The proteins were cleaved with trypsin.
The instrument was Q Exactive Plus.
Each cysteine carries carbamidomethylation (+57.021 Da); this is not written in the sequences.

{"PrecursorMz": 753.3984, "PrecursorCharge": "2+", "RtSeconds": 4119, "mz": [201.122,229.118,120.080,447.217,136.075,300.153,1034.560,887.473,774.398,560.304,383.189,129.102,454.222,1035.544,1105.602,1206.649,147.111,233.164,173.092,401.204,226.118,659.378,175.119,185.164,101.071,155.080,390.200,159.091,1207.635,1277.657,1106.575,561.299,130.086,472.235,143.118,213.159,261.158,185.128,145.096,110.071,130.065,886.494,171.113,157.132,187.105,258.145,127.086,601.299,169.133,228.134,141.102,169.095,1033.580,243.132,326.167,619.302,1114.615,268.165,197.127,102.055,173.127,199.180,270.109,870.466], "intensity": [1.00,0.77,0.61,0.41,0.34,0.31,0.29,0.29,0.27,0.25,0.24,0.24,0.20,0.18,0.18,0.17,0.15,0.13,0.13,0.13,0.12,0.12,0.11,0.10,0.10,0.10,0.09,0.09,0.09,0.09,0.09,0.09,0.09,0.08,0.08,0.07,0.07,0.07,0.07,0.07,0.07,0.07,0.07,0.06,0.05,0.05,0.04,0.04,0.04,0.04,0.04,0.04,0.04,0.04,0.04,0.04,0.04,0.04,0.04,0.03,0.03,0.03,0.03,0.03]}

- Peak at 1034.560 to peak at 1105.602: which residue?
  Difference 71.042, in line with alanine (A) (residue mass 71.037).

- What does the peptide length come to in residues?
  Residues: 14.

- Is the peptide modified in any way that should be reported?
  Yes, the peptide bears deamidation on N8.

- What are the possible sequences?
  DLATAFLN[Deamidated]VLGNEK - high, 99%

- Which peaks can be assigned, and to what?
  201.122 a2 | 229.118 b2 | 120.080 F immonium | 447.217 y4 | 300.153 b3 | 1034.560 y9 | 887.473 y8 | 774.398 y7 | 560.304 y5 | 383.189 b4-H2O | 129.102 y1-H2O | 454.222 b5-H2O | 1105.602 y10 | 1206.649 y11 | 147.111 y1 | 233.164 internal FL-CO | 173.092 internal AT | 401.204 b4 | 659.378 y6 | 185.164 internal VL-CO | 155.080 internal AT-H2O | 390.200 y3 | 1277.657 y12 | 130.086 y1-NH3 | 472.235 b5 | 143.118 internal LG-CO | 213.159 internal VL | 261.158 internal FL | 185.128 internal LA | 145.096 internal AT-CO | 171.113 internal LG | 157.132 internal LA-CO | 258.145 y2-H2O | 601.299 b6-H2O | 619.302 b6 | 102.055 E immonium | 870.466 y8-NH3

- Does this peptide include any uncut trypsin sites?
  None were missed.

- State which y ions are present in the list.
  y1, y3, y4, y5, y6, y7, y8, y9, y10, y11 and y12.

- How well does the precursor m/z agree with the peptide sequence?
  The calculated m/z equals 753.3959; accordingly, the error equals +3.3 ppm.